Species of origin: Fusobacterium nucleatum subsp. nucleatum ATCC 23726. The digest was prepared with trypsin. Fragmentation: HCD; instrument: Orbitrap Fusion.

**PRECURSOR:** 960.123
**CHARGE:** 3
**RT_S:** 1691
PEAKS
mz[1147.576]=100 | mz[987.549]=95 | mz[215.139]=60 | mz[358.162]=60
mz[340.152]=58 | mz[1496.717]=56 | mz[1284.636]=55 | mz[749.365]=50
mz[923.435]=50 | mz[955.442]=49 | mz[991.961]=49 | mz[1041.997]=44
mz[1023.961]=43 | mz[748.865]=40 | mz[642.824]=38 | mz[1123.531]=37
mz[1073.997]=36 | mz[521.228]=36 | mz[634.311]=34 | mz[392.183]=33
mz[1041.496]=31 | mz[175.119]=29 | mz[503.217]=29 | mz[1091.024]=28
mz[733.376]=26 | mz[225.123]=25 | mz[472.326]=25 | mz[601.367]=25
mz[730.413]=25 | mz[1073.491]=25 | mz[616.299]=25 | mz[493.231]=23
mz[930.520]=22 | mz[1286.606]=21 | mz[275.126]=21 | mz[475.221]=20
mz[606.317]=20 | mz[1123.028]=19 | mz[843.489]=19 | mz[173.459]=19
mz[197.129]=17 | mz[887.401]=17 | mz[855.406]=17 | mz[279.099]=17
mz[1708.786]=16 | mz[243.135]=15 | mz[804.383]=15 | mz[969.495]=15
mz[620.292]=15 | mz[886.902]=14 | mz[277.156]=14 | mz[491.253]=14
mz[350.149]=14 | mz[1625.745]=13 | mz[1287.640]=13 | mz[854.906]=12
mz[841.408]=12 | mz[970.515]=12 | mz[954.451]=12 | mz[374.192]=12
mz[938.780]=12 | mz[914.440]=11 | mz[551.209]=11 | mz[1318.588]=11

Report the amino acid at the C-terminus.
That is arginine (R).

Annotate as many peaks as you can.
175.119 y1 +R; 472.326 y4 +LAL; 601.367 y5 +E; 730.413 y6 +E; 843.489 y7 +I; 930.520 y8 +S; 987.549 y9 +G; 1147.576 y10 +C[Carbamidomethyl]; 1284.636 y11 +H; 642.824 y11++; 1496.717 y13 +PD; 748.865 y13++; 1625.745 y14 +E; 886.902 y15++ +M[Oxidation]; 955.442 y16++ +H; 1023.961 y17++ +H; 1073.491 y18++ +V; 1123.028 y19++ +V; 243.135 b2 +EL; 358.162 b3 +D; 521.228 b4 +Y; 634.311 b5 +L; 733.376 b6 +V; 969.495 b8 +VH; 970.515 y9-NH3; 804.383 y14-H2O++; 1708.786 y15-CH4SO; 854.906 y15-CH4SO++; 923.435 y16-CH4SO++; 991.961 y17-CH4SO++; 1041.496 y18-CH4SO++; 1091.024 y19-CH4SO++; 225.123 b2-H2O; 340.152 b3-H2O; 503.217 b4-H2O; 616.299 b5-H2O; 215.139 a2; 493.231 a4; 606.317 a5; 954.451 p-NH3+++; 275.126 int(HH); 277.156 int(YL); 279.099 int(DY); 374.192 int(VHH); 392.183 int(LDY); 491.253 int(DYLV); 749.365 y13++ isotope; 855.406 y15-CH4SO++ isotope; 887.401 y15++ isotope; 1041.997 y18-CH4SO++ isotope; 1073.997 y18++ isotope; 1123.531 y19++ isotope

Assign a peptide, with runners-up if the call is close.
ELDYLVVHHM[Oxidation]EPDHC[Carbamidomethyl]GSIEELALR
Probability: 99%
Not ruled out: none found

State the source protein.
Metallo-beta-lactamase domain protein (HMPREF0397_1186, D5RDA1), residues 72 to 95.

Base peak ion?
m/z 1147.576 = y10; the last 10 residues (CGSIEELALR), charge 1+.